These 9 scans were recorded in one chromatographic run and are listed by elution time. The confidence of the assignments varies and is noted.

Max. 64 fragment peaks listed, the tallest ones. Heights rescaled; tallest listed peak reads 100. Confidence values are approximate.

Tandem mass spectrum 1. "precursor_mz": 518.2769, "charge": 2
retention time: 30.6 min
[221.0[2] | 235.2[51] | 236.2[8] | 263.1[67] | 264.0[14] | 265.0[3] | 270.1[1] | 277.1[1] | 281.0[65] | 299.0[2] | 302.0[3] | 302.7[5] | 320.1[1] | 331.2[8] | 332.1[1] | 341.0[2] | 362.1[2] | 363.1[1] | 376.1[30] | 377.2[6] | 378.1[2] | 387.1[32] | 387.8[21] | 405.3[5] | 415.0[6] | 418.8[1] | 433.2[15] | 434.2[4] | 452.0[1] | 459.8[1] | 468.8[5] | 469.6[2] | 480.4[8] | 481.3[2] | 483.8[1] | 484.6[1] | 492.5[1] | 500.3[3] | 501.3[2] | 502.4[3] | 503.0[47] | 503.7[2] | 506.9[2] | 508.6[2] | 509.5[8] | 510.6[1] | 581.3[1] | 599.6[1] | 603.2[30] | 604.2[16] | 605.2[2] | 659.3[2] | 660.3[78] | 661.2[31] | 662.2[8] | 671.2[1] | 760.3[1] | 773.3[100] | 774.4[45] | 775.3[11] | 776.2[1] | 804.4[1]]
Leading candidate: VYLGPETTR
ID confidence: 90%
Measured neutral mass: 1034.539 Da
Fragment matches: 235.2 [a2], 263.1 [b2], 376.1 [b3], 377.2 [y3], 378.1 [y3 13C], 387.1 [y7++], 405.3 [a4], 433.2 [b4], 434.2 [b4 13C], 468.8 [y8++], 603.2 [y5], 604.2 [y5 13C], 659.3 [b6], 660.3 [y6], 661.2 [y6 13C], 773.3 [y7], 774.4 [y7 13C]

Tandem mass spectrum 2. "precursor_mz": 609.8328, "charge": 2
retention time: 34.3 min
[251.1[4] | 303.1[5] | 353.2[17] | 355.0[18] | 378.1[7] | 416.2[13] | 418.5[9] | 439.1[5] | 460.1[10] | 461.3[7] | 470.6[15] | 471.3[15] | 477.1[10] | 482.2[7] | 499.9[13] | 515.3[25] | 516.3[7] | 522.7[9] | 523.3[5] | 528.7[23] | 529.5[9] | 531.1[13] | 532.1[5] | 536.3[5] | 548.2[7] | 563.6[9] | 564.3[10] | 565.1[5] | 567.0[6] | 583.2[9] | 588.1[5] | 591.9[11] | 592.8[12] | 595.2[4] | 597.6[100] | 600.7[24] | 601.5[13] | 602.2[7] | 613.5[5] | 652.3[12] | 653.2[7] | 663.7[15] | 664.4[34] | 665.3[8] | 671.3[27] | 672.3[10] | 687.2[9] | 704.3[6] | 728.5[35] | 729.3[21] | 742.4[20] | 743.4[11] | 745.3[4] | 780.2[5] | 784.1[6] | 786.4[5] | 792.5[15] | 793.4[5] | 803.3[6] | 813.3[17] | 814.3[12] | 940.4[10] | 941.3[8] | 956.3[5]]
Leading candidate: AGNYAAGVVIQR
ID confidence: 99%
Measured neutral mass: 1217.651 Da
Fragment matches: 303.1 [y2], 378.1 [a4], 416.2 [y3], 460.1 [b5-NH3], 477.1 [b5], 515.3 [y4], 516.3 [y4 13C], 531.1 [b6-NH3], 532.1 [b6-NH3 13C], 548.2 [b6], 588.1 [b7-NH3], 600.7 [parent-H2O++], 671.3 [y6], 672.3 [y6 13C], 687.2 [b8-NH3], 704.3 [b8], 742.4 [y7], 743.4 [y7 13C], 786.4 [b9-NH3], 803.3 [b9], 813.3 [y8]

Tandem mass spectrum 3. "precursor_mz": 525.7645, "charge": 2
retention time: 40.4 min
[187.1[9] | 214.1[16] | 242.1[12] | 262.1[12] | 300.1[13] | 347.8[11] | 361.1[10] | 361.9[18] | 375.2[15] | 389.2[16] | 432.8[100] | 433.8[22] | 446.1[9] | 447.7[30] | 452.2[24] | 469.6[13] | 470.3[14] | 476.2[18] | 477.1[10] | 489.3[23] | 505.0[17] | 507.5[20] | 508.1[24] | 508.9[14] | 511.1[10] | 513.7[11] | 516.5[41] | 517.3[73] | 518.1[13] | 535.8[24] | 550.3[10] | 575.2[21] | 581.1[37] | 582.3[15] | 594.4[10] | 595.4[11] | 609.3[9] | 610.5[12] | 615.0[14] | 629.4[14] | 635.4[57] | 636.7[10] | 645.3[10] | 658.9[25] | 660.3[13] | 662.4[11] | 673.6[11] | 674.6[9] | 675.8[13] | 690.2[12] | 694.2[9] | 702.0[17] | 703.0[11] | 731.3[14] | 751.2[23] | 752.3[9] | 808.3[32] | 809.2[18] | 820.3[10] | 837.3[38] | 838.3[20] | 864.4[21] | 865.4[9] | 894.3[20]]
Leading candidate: VNFDEALSR
ID confidence: 90%
Measured neutral mass: 1049.514 Da
Fragment matches: 214.1 [b2], 262.1 [y2], 361.1 [b3], 375.2 [y3], 446.1 [y4], 476.2 [b4 or y8++], 516.5 [parent-H2O++], 575.2 [y5], 690.2 [y6], 837.3 [y7], 838.3 [y7 13C]

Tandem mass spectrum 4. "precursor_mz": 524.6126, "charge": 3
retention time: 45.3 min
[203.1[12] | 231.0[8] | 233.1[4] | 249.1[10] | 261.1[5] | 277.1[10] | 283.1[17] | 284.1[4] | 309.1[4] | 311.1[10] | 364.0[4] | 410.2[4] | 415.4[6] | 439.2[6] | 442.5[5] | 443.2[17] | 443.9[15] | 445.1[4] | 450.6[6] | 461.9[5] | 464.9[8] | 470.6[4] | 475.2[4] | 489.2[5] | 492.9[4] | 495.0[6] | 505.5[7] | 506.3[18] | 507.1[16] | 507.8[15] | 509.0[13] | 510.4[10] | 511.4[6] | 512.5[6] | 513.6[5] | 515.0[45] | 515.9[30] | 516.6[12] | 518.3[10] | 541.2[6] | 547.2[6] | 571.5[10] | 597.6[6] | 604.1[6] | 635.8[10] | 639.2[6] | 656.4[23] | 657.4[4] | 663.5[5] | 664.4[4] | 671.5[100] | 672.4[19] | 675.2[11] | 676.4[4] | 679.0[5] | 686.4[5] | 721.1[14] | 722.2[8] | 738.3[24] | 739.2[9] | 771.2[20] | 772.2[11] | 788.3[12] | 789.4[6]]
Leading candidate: MVAEYSGLLVQPHK
ID confidence: 50%
Could also be: something unlisted (50%)
Measured neutral mass: 1570.816 Da
Fragment matches: 231.0 [b2], 571.5 [y10++], 635.8 [y11++ or b12-H2O++], 671.5 [y12++], 721.1 [y6 or y13++], 738.3 [b7], 739.2 [b7 13C]

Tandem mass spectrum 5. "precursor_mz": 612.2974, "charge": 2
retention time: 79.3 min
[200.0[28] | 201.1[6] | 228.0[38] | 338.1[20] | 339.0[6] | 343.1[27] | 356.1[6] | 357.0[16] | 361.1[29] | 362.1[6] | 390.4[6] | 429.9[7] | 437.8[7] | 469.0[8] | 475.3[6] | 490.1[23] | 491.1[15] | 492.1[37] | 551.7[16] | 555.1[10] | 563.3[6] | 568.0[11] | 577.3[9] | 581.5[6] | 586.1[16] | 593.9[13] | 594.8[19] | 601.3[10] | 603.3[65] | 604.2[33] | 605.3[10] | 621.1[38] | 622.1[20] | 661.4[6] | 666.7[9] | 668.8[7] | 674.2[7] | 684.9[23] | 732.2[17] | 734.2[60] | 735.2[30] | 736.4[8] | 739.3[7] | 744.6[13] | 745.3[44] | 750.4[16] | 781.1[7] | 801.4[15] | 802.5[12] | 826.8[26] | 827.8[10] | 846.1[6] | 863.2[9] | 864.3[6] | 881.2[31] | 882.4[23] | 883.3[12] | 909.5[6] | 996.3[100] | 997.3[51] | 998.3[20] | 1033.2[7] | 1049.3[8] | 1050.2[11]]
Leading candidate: no confident match
Measured neutral mass: 1222.580 Da

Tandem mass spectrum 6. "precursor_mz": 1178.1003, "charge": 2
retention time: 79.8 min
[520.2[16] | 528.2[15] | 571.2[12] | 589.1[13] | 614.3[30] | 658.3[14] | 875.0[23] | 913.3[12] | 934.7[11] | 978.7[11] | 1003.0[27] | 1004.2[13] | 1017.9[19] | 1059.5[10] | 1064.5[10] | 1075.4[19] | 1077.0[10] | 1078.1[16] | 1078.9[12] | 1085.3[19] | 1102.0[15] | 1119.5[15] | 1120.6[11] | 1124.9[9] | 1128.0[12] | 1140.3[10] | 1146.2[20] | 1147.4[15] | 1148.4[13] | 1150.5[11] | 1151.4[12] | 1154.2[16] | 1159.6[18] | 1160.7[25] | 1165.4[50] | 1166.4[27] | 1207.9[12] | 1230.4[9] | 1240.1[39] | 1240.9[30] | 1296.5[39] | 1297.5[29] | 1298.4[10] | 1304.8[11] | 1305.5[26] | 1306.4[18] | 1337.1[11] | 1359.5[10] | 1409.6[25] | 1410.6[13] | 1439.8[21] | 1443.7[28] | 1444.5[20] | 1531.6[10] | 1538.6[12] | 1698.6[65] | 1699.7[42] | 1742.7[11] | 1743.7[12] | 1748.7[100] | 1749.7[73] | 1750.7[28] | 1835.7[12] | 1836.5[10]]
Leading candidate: SIGYSVPLEIMPSGQFEPLYK
ID confidence: 90%
Measured neutral mass: 2354.186 Da
Fragment matches: 520.2 [y4], 589.1 [b6-H2O], 875.0 [y15++], 1059.5 [b10], 1078.1 [y19++], 1165.4 [y10], 1166.4 [y10 13C], 1296.5 [y11], 1297.5 [y11 13C], 1409.6 [y12], 1410.6 [y12 13C], 1538.6 [y13], 1748.7 [y15], 1749.7 [y15 13C], 1835.7 [b17], 1836.5 [b17 13C]

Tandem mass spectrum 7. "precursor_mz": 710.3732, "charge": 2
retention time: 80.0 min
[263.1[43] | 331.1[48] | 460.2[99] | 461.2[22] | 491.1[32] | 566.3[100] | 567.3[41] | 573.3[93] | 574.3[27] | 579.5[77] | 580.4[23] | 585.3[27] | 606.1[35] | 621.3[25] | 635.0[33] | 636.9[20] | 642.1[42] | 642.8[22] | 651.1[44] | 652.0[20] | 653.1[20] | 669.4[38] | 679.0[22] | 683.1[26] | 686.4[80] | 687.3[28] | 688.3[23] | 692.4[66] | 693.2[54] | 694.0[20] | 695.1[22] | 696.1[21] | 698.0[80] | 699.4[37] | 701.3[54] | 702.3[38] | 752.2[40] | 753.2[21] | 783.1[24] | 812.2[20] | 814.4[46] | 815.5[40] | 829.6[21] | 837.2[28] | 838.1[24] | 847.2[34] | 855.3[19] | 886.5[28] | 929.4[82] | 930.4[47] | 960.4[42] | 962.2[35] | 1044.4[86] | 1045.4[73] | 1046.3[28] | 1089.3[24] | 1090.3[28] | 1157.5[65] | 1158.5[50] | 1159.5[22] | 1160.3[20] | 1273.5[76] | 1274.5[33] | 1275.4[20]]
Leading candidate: MAQMEKQIEALK
ID confidence: 75%
Could also be: something unlisted (25%)
Measured neutral mass: 1418.732 Da
Fragment matches: 331.1 [b3 or y3], 460.2 [y4], 461.2 [y4 13C], 573.3 [y5], 574.3 [y5 13C], 829.6 [y7], 847.2 [b7], 960.4 [b8], 1089.3 [b9], 1273.5 [b11], 1274.5 [b11 13C]

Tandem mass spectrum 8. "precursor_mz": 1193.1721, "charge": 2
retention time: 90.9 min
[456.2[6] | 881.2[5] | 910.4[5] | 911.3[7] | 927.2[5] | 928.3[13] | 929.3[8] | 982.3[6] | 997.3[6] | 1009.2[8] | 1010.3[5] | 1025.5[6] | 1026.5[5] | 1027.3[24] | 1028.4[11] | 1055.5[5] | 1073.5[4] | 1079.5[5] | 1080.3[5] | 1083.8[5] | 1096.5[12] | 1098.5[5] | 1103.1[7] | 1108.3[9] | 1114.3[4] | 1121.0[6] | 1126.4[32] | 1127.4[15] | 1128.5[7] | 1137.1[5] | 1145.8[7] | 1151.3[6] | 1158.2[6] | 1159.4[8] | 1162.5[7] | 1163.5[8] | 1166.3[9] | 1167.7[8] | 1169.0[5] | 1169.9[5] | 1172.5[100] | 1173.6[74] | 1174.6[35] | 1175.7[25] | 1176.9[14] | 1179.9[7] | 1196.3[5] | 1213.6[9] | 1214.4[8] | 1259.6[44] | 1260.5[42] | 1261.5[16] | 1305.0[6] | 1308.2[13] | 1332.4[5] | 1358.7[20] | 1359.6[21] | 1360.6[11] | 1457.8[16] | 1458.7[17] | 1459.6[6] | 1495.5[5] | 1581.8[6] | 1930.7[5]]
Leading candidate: TPSTDVVEVVVSPPYVFLPLVK
ID confidence: 60%
Could also be: something unlisted (40%)
Measured neutral mass: 2384.330 Da
Fragment matches: 456.2 [y4], 910.4 [b9-H2O], 911.3 [b9-NH3], 928.3 [b9], 929.3 [b9 13C], 1009.2 [b10-H2O], 1010.3 [b10-H2O 13C], 1027.3 [b10], 1028.4 [b10 13C], 1098.5 [a11], 1108.3 [b11-H2O], 1126.4 [b11], 1127.4 [b11 13C], 1172.5 [y10], 1173.6 [y10 13C], 1213.6 [b12], 1259.6 [y11], 1260.5 [y11 13C], 1358.7 [y12], 1359.6 [y12 13C], 1457.8 [y13], 1458.7 [y13 13C]

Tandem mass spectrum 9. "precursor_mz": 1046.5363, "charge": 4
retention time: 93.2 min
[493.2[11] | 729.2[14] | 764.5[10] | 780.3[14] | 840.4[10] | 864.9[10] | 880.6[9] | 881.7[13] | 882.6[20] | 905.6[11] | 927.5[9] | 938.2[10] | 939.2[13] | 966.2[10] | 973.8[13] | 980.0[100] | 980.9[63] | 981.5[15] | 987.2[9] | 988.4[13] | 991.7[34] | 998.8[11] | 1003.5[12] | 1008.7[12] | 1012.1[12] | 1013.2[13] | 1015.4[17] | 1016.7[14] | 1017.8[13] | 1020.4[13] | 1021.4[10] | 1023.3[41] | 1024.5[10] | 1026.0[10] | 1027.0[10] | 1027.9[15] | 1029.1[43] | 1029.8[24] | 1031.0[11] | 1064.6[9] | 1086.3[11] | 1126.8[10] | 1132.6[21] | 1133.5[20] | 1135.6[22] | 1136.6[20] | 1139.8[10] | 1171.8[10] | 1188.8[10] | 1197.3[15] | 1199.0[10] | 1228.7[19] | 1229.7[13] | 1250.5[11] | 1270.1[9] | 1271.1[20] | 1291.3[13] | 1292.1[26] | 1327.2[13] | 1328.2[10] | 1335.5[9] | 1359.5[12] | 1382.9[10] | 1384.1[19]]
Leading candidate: no peptide assigned
Measured neutral mass: 4182.116 Da

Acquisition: For digestion, trypsin was used. The spectra were recorded with CID fragmentation. Low-resolution MS/MS; allow 0.5 m/z on fragment masses.